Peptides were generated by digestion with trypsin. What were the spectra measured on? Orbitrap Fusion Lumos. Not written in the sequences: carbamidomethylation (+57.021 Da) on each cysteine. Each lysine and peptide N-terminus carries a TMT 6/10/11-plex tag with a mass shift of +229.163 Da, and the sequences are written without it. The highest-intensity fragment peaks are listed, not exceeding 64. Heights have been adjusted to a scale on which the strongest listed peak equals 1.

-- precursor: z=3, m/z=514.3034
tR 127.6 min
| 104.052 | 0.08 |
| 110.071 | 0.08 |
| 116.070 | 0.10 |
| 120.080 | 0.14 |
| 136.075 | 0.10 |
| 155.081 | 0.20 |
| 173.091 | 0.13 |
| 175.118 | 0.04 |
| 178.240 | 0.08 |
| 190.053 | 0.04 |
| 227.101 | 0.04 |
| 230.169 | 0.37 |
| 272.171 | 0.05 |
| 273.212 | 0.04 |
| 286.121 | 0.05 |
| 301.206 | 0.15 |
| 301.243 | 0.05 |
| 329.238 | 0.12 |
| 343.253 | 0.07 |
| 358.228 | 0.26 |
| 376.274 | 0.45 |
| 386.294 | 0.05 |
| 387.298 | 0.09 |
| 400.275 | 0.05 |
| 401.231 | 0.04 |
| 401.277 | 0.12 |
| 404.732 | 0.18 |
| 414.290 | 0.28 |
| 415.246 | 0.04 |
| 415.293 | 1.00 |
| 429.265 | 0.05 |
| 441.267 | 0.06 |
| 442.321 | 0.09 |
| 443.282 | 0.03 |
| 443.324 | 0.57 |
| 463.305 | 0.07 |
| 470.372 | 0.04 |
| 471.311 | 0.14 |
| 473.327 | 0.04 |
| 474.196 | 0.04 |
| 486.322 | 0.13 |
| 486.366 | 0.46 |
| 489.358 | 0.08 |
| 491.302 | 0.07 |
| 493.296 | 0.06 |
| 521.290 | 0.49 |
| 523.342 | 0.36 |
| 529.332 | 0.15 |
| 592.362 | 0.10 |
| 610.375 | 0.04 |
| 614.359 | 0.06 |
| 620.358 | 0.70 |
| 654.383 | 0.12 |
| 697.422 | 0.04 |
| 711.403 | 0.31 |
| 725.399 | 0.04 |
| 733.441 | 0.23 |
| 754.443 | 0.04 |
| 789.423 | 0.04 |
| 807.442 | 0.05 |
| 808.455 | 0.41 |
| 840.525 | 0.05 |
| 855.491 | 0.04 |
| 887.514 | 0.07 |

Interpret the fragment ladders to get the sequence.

Since the precursor at m/z 514.3034 has charge 3+, its neutral mass is 1539.888 Da.

y ladder, starting at 19.018 for water plus a proton, read from the C-terminus:
y1 376.274: +357.256 = K(+229.16)
y2 523.342: +147.068 = F
y3 654.383: +131.041 = M
y4 711.403: +57.020 = G
y5 808.455: +97.052 = P
Last y ion to MH+: 732.44 = residues left unassigned

Beginning at a proton (1.007), read the b ions from the N-terminus:
b1 358.228: +357.221 = Q with the terminal +229.16
b2 521.290: +163.062 = Y
b3 620.358: +99.068 = V
b4 733.441: +113.083 = L/I
b6 887.514: +154.073 = possibly G + P
Final b -> MH+ less water: 635.37 = residues left unassigned

The peptide assignment is QYVIPGMFK, for which the calculated mass is 1539.889 Da. The masses do not tell L from I, so that choice is not read from the ladders.

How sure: 99%
Ion assignments:
376.274: y1+
523.342: y2+
654.383: y3+
711.403: y4+
808.455: y5+
404.732: y5++
358.228: b1+
521.290: b2+
620.358: b3+
733.441: b4+
887.514: b6+
493.296: a2+
592.362: a3+
155.081: int. PG
286.121: int. PGM
104.052: imm M
120.080: imm F
136.075: imm Y
230.169: tag ion